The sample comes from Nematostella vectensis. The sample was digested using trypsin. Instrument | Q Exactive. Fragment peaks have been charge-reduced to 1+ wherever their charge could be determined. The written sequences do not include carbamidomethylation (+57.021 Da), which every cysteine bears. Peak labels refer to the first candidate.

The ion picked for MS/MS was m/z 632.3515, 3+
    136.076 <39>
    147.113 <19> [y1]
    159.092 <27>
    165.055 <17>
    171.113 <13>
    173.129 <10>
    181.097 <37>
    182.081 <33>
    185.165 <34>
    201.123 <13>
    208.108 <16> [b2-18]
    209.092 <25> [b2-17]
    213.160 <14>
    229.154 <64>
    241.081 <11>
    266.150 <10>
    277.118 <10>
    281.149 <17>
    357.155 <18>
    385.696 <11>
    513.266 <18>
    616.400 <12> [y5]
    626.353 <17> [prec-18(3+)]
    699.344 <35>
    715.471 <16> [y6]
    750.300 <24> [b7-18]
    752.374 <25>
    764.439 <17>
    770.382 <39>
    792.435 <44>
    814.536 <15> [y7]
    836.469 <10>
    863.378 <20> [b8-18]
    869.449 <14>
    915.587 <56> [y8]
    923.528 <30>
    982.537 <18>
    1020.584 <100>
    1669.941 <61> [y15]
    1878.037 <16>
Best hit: QPPTNDDLVTVVKDLLK
Confidence in the match: probable, 90%
Mods: none
Elemental formula: C84H143N21O28
Precursor error: -4.5 ppm
Matched intensity: 27%
Backbone bonds with an ion: 6 of 16
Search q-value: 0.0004
Protein: Protein DEK (NEMVEDRAFT_v1g48067, A7SFQ3)
Protein positions: 14-30
Species: Nematostella vectensis
Measured neutral mass: 1894.033 Da